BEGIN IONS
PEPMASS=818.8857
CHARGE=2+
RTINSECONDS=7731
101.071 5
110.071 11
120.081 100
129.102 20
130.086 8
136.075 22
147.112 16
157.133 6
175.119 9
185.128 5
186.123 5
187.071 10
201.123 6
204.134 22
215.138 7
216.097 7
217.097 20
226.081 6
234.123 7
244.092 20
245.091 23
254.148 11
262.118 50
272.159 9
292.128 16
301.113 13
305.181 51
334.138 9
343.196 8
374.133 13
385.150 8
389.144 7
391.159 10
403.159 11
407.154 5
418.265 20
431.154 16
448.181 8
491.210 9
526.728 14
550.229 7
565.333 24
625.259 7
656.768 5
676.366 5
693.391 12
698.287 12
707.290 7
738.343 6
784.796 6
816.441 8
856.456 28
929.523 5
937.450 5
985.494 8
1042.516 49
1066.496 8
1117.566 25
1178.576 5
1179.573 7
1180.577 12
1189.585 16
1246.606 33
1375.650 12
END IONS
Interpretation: unknown
Neutral mass: 1635.757 Da

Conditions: enzyme=trypsin.